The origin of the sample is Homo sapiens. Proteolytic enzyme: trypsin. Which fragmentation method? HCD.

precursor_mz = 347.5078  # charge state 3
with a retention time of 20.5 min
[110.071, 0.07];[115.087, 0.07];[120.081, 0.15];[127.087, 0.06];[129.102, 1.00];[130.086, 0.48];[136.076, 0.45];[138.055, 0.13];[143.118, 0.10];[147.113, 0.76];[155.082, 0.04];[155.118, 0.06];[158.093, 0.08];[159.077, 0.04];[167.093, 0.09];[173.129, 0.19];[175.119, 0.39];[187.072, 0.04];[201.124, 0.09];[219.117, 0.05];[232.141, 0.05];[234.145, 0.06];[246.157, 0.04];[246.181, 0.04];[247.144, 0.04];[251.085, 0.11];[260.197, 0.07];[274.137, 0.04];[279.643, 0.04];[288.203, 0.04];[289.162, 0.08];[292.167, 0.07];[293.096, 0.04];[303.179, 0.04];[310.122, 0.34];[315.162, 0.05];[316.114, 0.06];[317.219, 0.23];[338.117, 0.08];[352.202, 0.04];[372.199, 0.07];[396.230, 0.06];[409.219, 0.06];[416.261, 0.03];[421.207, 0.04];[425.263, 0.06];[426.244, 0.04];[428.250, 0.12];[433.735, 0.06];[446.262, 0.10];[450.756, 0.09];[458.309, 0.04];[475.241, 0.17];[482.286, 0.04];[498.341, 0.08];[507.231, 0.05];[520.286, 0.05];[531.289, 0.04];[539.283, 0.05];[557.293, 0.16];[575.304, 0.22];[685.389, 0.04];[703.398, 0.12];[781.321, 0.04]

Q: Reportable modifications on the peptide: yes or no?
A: Yes, modified as follows: carbamylation on the N-terminus.

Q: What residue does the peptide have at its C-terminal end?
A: K, that is, lysine.

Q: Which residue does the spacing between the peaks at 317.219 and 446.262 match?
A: The match is glutamate (E): gap 129.043, residue mass 129.043.

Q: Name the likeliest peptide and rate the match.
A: (carb)-MYKEEGLK (99%)

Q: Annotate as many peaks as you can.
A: {"129.102": "y1-H2O", "130.086": "y1-NH3", "136.076": "Y immonium", "147.113": "y1", "159.077": "int(EG-CO)", "187.072": "int(EG)", "260.197": "y2", "279.643": "y5-NH3++", "292.167": "int(YK)", "310.122": "a2", "316.114": "int(EEG)", "317.219": "y3", "338.117": "b2", "352.202": "y6++", "421.207": "int(YKE)", "428.250": "y4-H2O", "433.735": "y7++", "446.262": "y4", "557.293": "y5-H2O", "575.304": "y5", "685.389": "y6-H2O", "703.398": "y6", "781.321": "b6"}

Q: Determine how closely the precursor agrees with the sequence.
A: Against the calculated m/z of 347.5076, the error is +0.7 ppm.

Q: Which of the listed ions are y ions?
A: y1, y2, y3, y4, y5, y6 and y7.

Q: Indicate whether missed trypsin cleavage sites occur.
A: Missed sites: 1, after K3.

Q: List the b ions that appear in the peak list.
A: b2 and b6.